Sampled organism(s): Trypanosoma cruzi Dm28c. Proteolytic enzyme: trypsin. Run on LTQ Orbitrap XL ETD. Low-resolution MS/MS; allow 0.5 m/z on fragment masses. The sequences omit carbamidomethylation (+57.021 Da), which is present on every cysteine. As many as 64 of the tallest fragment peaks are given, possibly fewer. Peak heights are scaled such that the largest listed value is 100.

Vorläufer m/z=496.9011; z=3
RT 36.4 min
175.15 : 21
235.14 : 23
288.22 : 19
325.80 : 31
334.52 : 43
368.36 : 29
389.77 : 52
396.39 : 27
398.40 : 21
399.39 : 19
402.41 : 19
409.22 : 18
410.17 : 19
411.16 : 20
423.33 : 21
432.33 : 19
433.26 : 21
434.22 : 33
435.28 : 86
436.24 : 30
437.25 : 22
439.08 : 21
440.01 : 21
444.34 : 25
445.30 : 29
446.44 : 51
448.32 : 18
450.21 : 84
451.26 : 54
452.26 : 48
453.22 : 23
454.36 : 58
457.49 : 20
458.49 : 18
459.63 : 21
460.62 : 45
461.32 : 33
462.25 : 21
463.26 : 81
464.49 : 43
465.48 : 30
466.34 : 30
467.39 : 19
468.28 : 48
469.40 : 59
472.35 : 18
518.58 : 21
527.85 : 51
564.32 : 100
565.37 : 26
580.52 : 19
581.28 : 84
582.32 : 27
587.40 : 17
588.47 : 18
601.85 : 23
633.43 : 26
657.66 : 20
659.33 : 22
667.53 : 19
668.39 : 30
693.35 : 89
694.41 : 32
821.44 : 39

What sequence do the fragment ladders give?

Given a precursor m/z of 496.9011 and a charge of 3+, the neutral mass equals 1487.681 Da.

y ladder (C-terminus first), start = water + proton (19.018):
y1 175.15: +156.13 = R
y2 288.22: +113.07 = L/I
y3 435.28: +147.06 = F
y4 564.32: +129.04 = E
y5 693.35: +129.03 = E
y6 821.44: +128.09 = K/Q
From the end of the y ladder to the whole peptide (MH+): 667.25 = an unassigned stretch

The b series is read from the N-terminus and starts from a proton (1.007):
b2 235.14: +234.13 = a gap consistent with A + Y, or F + S, or H + P, or M(+15.99) + S
b4 450.21: +215.07 = a gap consistent with K/Q + S, or N + T
b5 581.28: +131.07 = M
b6 668.39: +87.11 = S

Result: <gap 234.13><gap 215.07>MS(K/Q)EEFLR, incomplete where a mass is shown. L = Leu or Ile.

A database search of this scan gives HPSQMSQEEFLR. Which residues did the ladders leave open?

The gap of 234.13 is HP, calculated 234.112.
The gap of 215.07 is SQ, calculated 215.091.
Total: 1487.683 Da calculated, 1487.681 Da from the precursor.

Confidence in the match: high
Ions assigned:
175.15 → y1
288.22 → y2
435.28 → y3
564.32 → y4
693.35 → y5
821.44 → y6
411.16 → y6(2+)
235.14 → b2
450.21 → b4
581.28 → b5
668.39 → b6
334.52 → b6(2+)
463.26 → b8(2+)
527.85 → b9(2+)
436.24 → y3 iso1
565.37 → y4 iso1
582.32 → b5 iso1
694.41 → y5 iso1